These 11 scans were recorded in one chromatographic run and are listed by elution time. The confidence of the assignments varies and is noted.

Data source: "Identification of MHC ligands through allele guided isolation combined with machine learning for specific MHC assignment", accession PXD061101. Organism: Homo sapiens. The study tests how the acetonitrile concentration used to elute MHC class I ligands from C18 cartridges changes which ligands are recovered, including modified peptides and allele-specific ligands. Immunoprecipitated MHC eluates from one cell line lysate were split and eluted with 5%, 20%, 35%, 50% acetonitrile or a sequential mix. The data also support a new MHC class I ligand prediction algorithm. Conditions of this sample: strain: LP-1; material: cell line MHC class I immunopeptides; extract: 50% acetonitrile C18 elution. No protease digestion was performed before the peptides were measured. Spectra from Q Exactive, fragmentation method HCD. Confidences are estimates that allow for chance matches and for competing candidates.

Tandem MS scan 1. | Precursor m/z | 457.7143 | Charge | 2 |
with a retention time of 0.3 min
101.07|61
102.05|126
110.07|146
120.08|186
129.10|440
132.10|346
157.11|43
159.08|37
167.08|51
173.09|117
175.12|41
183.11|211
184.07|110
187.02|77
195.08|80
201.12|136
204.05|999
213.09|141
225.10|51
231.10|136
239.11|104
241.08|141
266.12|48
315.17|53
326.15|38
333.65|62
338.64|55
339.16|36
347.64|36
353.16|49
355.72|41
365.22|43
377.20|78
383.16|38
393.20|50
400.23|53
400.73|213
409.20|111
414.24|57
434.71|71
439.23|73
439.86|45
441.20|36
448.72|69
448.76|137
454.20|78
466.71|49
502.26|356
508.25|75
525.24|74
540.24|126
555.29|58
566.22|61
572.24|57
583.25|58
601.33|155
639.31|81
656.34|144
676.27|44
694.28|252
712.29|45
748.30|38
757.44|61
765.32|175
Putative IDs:
1. EETSHQAL, probable
Molecular formula: C37H59N11O16
Precursor error: -0.1 ppm
Species: Homo sapiens
Measured neutral mass: 913.414 Da
Stretches of unproven order: S4-Q6
Interpreted peaks:
101.07|61 <Imm-Q>
102.05|126 <a1>
110.07|146 <Imm-H>
120.08|186 <n/a>
129.10|440 <n/a>
132.10|346 <y1>
157.11|43 <n/a>
159.08|37 <n/a>
167.08|51 <n/a>
173.09|117 <n/a>
175.12|41 <n/a>
183.11|211 <n/a>
184.07|110 <n/a>
187.02|77 <n/a>
195.08|80 <n/a>
201.12|136 <n/a>
204.05|999 <n/a>
213.09|141 <n/a>
225.10|51 <n/a>
231.10|136 <a2>
239.11|104 <n/a>
241.08|141 <b2-H2O>
266.12|48 <n/a>
315.17|53 <n/a>
326.15|38 <TSH internal>
333.65|62 <n/a>
338.64|55 <n/a>
339.16|36 <n/a>
347.64|36 <b6-H2O^2>
353.16|49 <SHQ internal>
355.72|41 <n/a>
365.22|43 <n/a>
377.20|78 <n/a>
383.16|38 <b7-H2O^2>
393.20|50 <y7^2>
400.23|53 <n/a>
400.73|213 <n/a>
409.20|111 <n/a>
414.24|57 <n/a>
434.71|71 <n/a>
439.23|73 <n/a>
439.86|45 <n/a>
441.20|36 <n/a>
448.72|69 <n/a>
448.76|137 <n/a>
454.20|78 <TSHQ internal>
466.71|49 <n/a>
502.26|356 <n/a>
508.25|75 <n/a>
525.24|74 <n/a>
540.24|126 <n/a>
555.29|58 <y5>
566.22|61 <b5-H2O>
572.24|57 <n/a>
583.25|58 <n/a>
601.33|155 <n/a>
639.31|81 <y6-NH3>
656.34|144 <y6>
676.27|44 <n/a>
694.28|252 <b6-H2O>
712.29|45 <b6>
748.30|38 <n/a>
757.44|61 <n/a>
765.32|175 <b7-H2O>

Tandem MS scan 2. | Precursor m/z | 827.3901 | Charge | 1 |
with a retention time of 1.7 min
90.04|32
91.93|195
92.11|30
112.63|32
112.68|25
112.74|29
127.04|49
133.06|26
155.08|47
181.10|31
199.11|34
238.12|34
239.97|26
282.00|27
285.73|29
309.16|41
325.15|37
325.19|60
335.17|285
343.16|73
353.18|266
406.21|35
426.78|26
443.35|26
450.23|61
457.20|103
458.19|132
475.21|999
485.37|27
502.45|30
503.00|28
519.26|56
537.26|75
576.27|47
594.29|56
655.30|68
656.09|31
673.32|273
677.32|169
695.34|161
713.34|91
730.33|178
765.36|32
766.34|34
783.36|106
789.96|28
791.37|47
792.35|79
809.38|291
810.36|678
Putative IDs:
1. PGPTPSGTN, secure
Molecular formula: C34H54N10O14
Precursor error: +0.9 ppm
Species: Homo sapiens
Measured neutral mass: 826.383 Da
Stretches of unproven order: P3-T4
Interpreted peaks:
90.04|32 <n/a>
91.93|195 <n/a>
92.11|30 <n/a>
112.63|32 <n/a>
112.68|25 <n/a>
112.74|29 <n/a>
127.04|49 <n/a>
133.06|26 <y1>
155.08|47 <b2>
181.10|31 <PT-H2O internal>
199.11|34 <PT internal>
238.12|34 <n/a>
239.97|26 <n/a>
282.00|27 <n/a>
285.73|29 <n/a>
309.16|41 <n/a>
325.15|37 <n/a>
325.19|60 <a4>
335.17|285 <b4-H2O>
343.16|73 <TPSG internal>
353.18|266 <b4>
406.21|35 <n/a>
426.78|26 <n/a>
443.35|26 <n/a>
450.23|61 <b5>
457.20|103 <y5-H2O>
458.19|132 <y5-NH3>
475.21|999 <y5>
485.37|27 <n/a>
502.45|30 <n/a>
503.00|28 <n/a>
519.26|56 <b6-H2O>
537.26|75 <b6>
576.27|47 <n/a>
594.29|56 <b7>
655.30|68 <y7-H2O>
656.09|31 <n/a>
673.32|273 <y7>
677.32|169 <b8-H2O>
695.34|161 <b8>
713.34|91 <n/a>
730.33|178 <y8>
765.36|32 <n/a>
766.34|34 <n/a>
783.36|106 <n/a>
789.96|28 <n/a>
791.37|47 <n/a>
792.35|79 <n/a>
809.38|291 <p-H2O>
810.36|678 <p-NH3>

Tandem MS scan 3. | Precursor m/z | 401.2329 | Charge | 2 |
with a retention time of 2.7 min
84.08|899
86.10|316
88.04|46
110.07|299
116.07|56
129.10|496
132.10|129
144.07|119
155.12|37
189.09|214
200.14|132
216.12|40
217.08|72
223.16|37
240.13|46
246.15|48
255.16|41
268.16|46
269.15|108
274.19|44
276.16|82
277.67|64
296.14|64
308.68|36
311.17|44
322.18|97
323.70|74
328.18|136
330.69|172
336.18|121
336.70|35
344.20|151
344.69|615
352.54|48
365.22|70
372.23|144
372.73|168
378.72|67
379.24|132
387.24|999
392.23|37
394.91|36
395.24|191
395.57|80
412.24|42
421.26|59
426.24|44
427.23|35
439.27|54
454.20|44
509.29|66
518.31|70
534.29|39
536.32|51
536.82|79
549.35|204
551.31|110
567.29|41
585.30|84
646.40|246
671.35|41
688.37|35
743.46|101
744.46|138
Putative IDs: no peptide assigned
Measured neutral mass: 800.451 Da

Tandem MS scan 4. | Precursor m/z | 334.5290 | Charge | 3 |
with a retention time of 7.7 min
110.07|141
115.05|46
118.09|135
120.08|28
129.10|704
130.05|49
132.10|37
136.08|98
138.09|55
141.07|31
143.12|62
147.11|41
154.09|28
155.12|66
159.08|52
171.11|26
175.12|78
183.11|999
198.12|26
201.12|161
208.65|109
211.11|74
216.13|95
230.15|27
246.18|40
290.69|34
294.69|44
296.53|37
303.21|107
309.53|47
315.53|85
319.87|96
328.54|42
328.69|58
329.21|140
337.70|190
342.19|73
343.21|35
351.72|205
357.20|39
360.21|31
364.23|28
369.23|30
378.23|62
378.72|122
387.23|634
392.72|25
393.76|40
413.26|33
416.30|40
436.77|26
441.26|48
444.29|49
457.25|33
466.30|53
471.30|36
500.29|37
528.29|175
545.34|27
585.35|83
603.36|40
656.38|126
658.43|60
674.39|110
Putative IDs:
1. EVANRVSKV, secure
Molecular formula: C42H76N14O14
Precursor error: -1.4 ppm
Species: Homo sapiens
Measured neutral mass: 1000.565 Da
Stretches of unproven order: R5-S7
Interpreted peaks:
110.07|141 <n/a>
115.05|46 <n/a>
118.09|135 <y1>
120.08|28 <n/a>
129.10|704 <n/a>
130.05|49 <n/a>
132.10|37 <n/a>
136.08|98 <n/a>
138.09|55 <n/a>
141.07|31 <n/a>
143.12|62 <n/a>
147.11|41 <n/a>
154.09|28 <n/a>
155.12|66 <n/a>
159.08|52 <n/a>
171.11|26 <n/a>
175.12|78 <n/a>
183.11|999 <n/a>
198.12|26 <n/a>
201.12|161 <a2>
208.65|109 <n/a>
211.11|74 <b2-H2O>
216.13|95 <n/a>
230.15|27 <n/a>
246.18|40 <y2>
290.69|34 <n/a>
294.69|44 <y5^2>
296.53|37 <n/a>
303.21|107 <n/a>
309.53|47 <n/a>
315.53|85 <n/a>
319.87|96 <n/a>
328.54|42 <n/a>
328.69|58 <n/a>
329.21|140 <n/a>
337.70|190 <n/a>
342.19|73 <ANR internal>
343.21|35 <y6-NH3^2>
351.72|205 <y6^2>
357.20|39 <n/a>
360.21|31 <n/a>
364.23|28 <n/a>
369.23|30 <n/a>
378.23|62 <y7-H2O^2>
378.72|122 <y7-NH3^2>
387.23|634 <y7^2>
392.72|25 <n/a>
393.76|40 <n/a>
413.26|33 <n/a>
416.30|40 <n/a>
436.77|26 <y8^2>
441.26|48 <VANR internal>
444.29|49 <n/a>
457.25|33 <NRVS internal>
466.30|53 <n/a>
471.30|36 <RVSK internal>
500.29|37 <n/a>
528.29|175 <n/a>
545.34|27 <n/a>
585.35|83 <n/a>
603.36|40 <n/a>
656.38|126 <n/a>
658.43|60 <n/a>
674.39|110 <n/a>

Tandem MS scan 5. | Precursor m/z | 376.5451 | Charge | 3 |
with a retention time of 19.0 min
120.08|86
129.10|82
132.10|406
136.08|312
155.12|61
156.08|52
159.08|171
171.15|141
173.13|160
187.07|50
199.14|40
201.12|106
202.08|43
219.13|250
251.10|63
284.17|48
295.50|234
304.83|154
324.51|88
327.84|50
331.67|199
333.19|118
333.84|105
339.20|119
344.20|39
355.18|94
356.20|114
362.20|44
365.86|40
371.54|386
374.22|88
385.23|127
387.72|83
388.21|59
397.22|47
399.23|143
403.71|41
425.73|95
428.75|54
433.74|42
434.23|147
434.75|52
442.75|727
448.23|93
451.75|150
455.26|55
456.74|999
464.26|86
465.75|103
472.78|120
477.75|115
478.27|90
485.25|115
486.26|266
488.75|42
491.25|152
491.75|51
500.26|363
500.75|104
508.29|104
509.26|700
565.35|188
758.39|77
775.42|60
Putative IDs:
1. VVNSYPLAHK, outside chance
Measured neutral mass: 1126.613 Da
Interpreted peaks:
120.08|86 <n/a>
129.10|82 <y1-H2O>
132.10|406 <n/a>
136.08|312 <Imm-Y>
155.12|61 <n/a>
156.08|52 <n/a>
159.08|171 <n/a>
171.15|141 <a2>
173.13|160 <n/a>
187.07|50 <n/a>
199.14|40 <b2>
201.12|106 <n/a>
202.08|43 <n/a>
219.13|250 <n/a>
251.10|63 <n/a>
284.17|48 <y2>
295.50|234 <n/a>
304.83|154 <n/a>
324.51|88 <n/a>
327.84|50 <n/a>
331.67|199 <n/a>
333.19|118 <n/a>
333.84|105 <n/a>
339.20|119 <n/a>
344.20|39 <n/a>
355.18|94 <n/a>
356.20|114 <y6-NH3^2>
362.20|44 <n/a>
365.86|40 <n/a>
371.54|386 <n/a>
374.22|88 <n/a>
385.23|127 <n/a>
387.72|83 <n/a>
388.21|59 <n/a>
397.22|47 <n/a>
399.23|143 <n/a>
403.71|41 <n/a>
425.73|95 <n/a>
428.75|54 <n/a>
433.74|42 <n/a>
434.23|147 <n/a>
434.75|52 <n/a>
442.75|727 <n/a>
448.23|93 <n/a>
451.75|150 <n/a>
455.26|55 <n/a>
456.74|999 <n/a>
464.26|86 <n/a>
465.75|103 <n/a>
472.78|120 <n/a>
477.75|115 <n/a>
478.27|90 <n/a>
485.25|115 <n/a>
486.26|266 <n/a>
488.75|42 <n/a>
491.25|152 <b9^2>
491.75|51 <n/a>
500.26|363 <n/a>
500.75|104 <n/a>
508.29|104 <n/a>
509.26|700 <n/a>
565.35|188 <y5>
758.39|77 <n/a>
775.42|60 <n/a>

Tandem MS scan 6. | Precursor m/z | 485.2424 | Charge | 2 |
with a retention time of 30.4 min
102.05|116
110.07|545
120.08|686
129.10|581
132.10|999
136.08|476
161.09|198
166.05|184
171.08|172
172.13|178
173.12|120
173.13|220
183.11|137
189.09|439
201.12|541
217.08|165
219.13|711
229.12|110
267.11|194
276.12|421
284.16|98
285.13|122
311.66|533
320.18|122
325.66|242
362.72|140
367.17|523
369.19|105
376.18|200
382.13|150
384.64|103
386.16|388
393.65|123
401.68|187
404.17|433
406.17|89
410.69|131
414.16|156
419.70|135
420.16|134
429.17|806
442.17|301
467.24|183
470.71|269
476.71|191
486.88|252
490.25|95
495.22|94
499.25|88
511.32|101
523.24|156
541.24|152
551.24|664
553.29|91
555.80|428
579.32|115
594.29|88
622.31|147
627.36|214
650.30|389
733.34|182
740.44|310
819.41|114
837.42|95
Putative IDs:
1. HEHFVTSL, probable
Molecular formula: C44H64N12O13
Precursor error: -1.4 ppm
Species: Homo sapiens
Measured neutral mass: 968.470 Da
Stretches of unproven order: H1-E2
Interpreted peaks:
102.05|116 <Imm-E>
110.07|545 <Imm-H>
120.08|686 <Imm-F>
129.10|581 <n/a>
132.10|999 <y1>
136.08|476 <n/a>
161.09|198 <TS-CO internal>
166.05|184 <n/a>
171.08|172 <TS-H2O internal>
172.13|178 <n/a>
173.12|120 <n/a>
173.13|220 <n/a>
183.11|137 <n/a>
189.09|439 <TS internal>
201.12|541 <y2-H2O>
217.08|165 <n/a>
219.13|711 <y2>
229.12|110 <n/a>
267.11|194 <b2>
276.12|421 <b4^2>
284.16|98 <n/a>
285.13|122 <HF internal>
311.66|533 <n/a>
320.18|122 <y3>
325.66|242 <b5^2>
362.72|140 <n/a>
367.17|523 <b6-H2O^2>
369.19|105 <n/a>
376.18|200 <b6^2>
382.13|150 <n/a>
384.64|103 <n/a>
386.16|388 <b3-H2O>
393.65|123 <n/a>
401.68|187 <n/a>
404.17|433 <b3>
406.17|89 <n/a>
410.69|131 <b7-H2O^2>
414.16|156 <n/a>
419.70|135 <b7^2>
420.16|134 <n/a>
429.17|806 <n/a>
442.17|301 <n/a>
467.24|183 <n/a>
470.71|269 <n/a>
476.71|191 <n/a>
486.88|252 <n/a>
490.25|95 <n/a>
495.22|94 <n/a>
499.25|88 <n/a>
511.32|101 <n/a>
523.24|156 <a4>
541.24|152 <n/a>
551.24|664 <b4>
553.29|91 <n/a>
555.80|428 <n/a>
579.32|115 <n/a>
594.29|88 <n/a>
622.31|147 <a5>
627.36|214 <n/a>
650.30|389 <b5>
733.34|182 <b6-H2O>
740.44|310 <n/a>
819.41|114 <n/a>
837.42|95 <n/a>

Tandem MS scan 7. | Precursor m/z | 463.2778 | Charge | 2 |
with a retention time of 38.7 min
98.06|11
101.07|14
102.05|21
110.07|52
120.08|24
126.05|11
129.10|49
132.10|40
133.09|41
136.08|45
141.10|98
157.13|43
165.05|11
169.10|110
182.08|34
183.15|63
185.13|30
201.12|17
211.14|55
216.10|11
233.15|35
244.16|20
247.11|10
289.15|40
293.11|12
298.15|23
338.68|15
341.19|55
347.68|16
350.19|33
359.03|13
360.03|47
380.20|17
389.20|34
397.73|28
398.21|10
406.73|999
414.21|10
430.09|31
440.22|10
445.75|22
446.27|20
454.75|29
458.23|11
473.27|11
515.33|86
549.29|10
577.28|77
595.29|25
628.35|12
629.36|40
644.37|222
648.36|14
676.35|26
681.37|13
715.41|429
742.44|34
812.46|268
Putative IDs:
1. IPAEGRVAL, probable
2. LPAGRPTTL, outside chance
Molecular formula: C41H72N12O12
Precursor error: +1.9 ppm
Species: Homo sapiens
Measured neutral mass: 924.541 Da
Stretches of unproven order: G5-A8
Interpreted peaks for the leading candidate:
98.06|11 <n/a>
101.07|14 <n/a>
102.05|21 <Imm-E>
110.07|52 <n/a>
120.08|24 <n/a>
126.05|11 <n/a>
129.10|49 <n/a>
132.10|40 <y1>
133.09|41 <n/a>
136.08|45 <n/a>
141.10|98 <PA-CO internal>
157.13|43 <n/a>
165.05|11 <n/a>
169.10|110 <PA internal>
182.08|34 <n/a>
183.15|63 <a2>
185.13|30 <y2-H2O>
201.12|17 <n/a>
211.14|55 <b2>
216.10|11 <n/a>
233.15|35 <n/a>
244.16|20 <n/a>
247.11|10 <n/a>
289.15|40 <n/a>
293.11|12 <n/a>
298.15|23 <n/a>
338.68|15 <n/a>
341.19|55 <n/a>
347.68|16 <n/a>
350.19|33 <n/a>
359.03|13 <n/a>
360.03|47 <n/a>
380.20|17 <n/a>
389.20|34 <n/a>
397.73|28 <b8^2>
398.21|10 <n/a>
406.73|999 <y8^2>
414.21|10 <AEGR internal>
430.09|31 <n/a>
440.22|10 <n/a>
445.75|22 <n/a>
446.27|20 <n/a>
454.75|29 <n/a>
458.23|11 <n/a>
473.27|11 <n/a>
515.33|86 <y5>
549.29|10 <n/a>
577.28|77 <n/a>
595.29|25 <n/a>
628.35|12 <n/a>
629.36|40 <n/a>
644.37|222 <y6>
648.36|14 <n/a>
676.35|26 <n/a>
681.37|13 <n/a>
715.41|429 <y7>
742.44|34 <n/a>
812.46|268 <y8>

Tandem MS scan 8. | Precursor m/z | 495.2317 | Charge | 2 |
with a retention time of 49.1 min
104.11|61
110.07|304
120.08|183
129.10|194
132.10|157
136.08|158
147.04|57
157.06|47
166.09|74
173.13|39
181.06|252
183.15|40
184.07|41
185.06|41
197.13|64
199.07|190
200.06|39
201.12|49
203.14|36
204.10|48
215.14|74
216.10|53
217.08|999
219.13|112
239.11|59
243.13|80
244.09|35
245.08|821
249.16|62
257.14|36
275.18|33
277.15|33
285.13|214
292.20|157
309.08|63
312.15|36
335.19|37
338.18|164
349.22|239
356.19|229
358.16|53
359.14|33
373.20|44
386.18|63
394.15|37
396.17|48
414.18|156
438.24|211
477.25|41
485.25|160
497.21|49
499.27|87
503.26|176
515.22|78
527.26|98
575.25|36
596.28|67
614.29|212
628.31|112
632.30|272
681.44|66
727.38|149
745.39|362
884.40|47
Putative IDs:
1. DELEFHTV, probable
Molecular formula: C44H64N10O16
Precursor error: -1.3 ppm
Species: Homo sapiens
Measured neutral mass: 988.449 Da
Stretches of unproven order: D1-E2, T7-V8
Interpreted peaks:
104.11|61 <n/a>
110.07|304 <Imm-H>
120.08|183 <Imm-F>
129.10|194 <n/a>
132.10|157 <n/a>
136.08|158 <n/a>
147.04|57 <n/a>
157.06|47 <n/a>
166.09|74 <n/a>
173.13|39 <n/a>
181.06|252 <n/a>
183.15|40 <n/a>
184.07|41 <n/a>
185.06|41 <n/a>
197.13|64 <n/a>
199.07|190 <n/a>
200.06|39 <n/a>
201.12|49 <y2-H2O>
203.14|36 <n/a>
204.10|48 <n/a>
215.14|74 <EL-CO internal>
216.10|53 <n/a>
217.08|999 <a2>
219.13|112 <y2>
239.11|59 <HT internal>
243.13|80 <EL internal>
244.09|35 <n/a>
245.08|821 <b2>
249.16|62 <n/a>
257.14|36 <FH-CO internal>
275.18|33 <n/a>
277.15|33 <n/a>
285.13|214 <FH internal>
292.20|157 <n/a>
309.08|63 <n/a>
312.15|36 <n/a>
335.19|37 <n/a>
338.18|164 <y3-H2O>
349.22|239 <n/a>
356.19|229 <y3>
358.16|53 <b3>
359.14|33 <n/a>
373.20|44 <y6^2>
386.18|63 <FHT internal>
394.15|37 <n/a>
396.17|48 <EFH-H2O internal>
414.18|156 <EFH internal>
438.24|211 <n/a>
477.25|41 <n/a>
485.25|160 <y4-H2O>
497.21|49 <n/a>
499.27|87 <n/a>
503.26|176 <y4>
515.22|78 <EFHT internal>
527.26|98 <LEFH internal>
575.25|36 <n/a>
596.28|67 <n/a>
614.29|212 <y5-H2O>
628.31|112 <n/a>
632.30|272 <y5>
681.44|66 <n/a>
727.38|149 <y6-H2O>
745.39|362 <y6>
884.40|47 <n/a>

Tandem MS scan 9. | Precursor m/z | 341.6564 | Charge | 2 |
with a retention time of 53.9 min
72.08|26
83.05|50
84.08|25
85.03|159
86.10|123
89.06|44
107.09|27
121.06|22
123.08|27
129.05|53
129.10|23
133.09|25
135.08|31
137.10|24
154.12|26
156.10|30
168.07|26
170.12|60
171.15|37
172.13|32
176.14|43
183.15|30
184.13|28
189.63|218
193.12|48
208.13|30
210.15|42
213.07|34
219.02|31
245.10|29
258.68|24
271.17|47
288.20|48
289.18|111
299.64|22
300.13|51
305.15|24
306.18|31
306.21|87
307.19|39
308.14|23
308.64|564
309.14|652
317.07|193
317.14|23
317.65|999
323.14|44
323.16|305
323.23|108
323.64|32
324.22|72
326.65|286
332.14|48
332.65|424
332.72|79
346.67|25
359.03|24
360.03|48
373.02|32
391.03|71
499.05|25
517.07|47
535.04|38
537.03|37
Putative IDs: no confident match
Measured neutral mass: 681.298 Da

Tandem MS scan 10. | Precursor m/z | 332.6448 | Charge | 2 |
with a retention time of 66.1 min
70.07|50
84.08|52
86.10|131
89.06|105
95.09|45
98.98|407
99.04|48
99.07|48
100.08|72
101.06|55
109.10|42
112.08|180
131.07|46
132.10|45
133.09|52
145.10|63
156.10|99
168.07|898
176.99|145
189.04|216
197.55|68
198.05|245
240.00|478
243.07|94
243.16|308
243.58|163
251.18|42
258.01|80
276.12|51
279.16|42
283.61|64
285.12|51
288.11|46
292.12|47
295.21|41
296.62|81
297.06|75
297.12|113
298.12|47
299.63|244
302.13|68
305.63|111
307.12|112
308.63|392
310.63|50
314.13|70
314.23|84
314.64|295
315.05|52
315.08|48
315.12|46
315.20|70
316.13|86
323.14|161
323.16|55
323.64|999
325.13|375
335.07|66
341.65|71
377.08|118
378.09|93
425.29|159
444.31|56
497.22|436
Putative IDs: not identified
Measured neutral mass: 663.275 Da

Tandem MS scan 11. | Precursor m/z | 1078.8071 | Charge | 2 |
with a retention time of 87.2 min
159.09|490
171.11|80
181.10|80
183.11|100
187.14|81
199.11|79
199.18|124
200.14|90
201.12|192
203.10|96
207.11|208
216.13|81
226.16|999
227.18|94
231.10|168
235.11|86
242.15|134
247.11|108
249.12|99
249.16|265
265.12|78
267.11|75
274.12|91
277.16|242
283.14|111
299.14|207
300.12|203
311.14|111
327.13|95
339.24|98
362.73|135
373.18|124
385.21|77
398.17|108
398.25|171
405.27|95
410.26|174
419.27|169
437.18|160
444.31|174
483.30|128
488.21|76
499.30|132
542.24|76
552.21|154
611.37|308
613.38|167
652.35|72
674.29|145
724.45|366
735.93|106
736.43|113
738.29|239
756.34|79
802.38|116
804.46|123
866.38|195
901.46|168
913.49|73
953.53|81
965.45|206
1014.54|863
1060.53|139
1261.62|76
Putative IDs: no reliable match
Measured neutral mass: 2155.600 Da